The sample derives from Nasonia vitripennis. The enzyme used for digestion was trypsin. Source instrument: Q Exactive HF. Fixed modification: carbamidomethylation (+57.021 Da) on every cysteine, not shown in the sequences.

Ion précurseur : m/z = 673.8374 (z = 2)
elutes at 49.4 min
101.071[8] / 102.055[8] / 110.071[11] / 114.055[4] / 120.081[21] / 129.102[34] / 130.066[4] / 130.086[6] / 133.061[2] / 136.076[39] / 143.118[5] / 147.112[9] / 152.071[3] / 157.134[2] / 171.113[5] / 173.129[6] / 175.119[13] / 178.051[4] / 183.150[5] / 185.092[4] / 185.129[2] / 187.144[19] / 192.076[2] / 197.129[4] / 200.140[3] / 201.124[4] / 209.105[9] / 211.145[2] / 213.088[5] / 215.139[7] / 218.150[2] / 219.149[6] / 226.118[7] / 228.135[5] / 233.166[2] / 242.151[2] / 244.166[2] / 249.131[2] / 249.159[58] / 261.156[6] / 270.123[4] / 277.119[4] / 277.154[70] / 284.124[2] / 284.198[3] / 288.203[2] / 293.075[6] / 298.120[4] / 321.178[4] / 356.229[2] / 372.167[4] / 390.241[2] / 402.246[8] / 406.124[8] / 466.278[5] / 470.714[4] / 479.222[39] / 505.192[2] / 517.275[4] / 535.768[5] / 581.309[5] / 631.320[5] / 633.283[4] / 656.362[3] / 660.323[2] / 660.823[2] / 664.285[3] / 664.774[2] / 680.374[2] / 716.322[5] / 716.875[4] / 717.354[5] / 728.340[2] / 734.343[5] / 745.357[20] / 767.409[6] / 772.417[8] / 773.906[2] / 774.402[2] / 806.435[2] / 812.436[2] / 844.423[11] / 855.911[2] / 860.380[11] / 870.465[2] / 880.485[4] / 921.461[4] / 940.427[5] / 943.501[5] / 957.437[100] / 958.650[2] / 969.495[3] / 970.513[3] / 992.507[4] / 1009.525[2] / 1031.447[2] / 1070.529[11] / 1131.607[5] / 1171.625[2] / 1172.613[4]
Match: YLIPDNNDNIR
Chance of being right: 0.99
Mods: none | Molecular formula: C58H91N17O20 | Share of listed intensity explained: 53% | Bonds covered: 9 of 10
Fragment assignments: 175.119 y1; 288.203 y2; 402.246 y3; 517.275 y4; 631.320 y5; 745.357 y6; 860.380 y7; 957.437 y8; 479.222 y8^2; 1070.529 y9; 535.768 y9^2; 277.154 b2; 390.241 b3; 728.340 y6-NH3; 470.714 y8-NH3^2; 249.159 a2; 183.150 internal-IP-CO; 185.092 internal-PD-CO; 200.140 internal-NI-CO; 211.145 internal-IP; 213.088 internal-PD; 228.135 internal-NI; 136.076 imm Y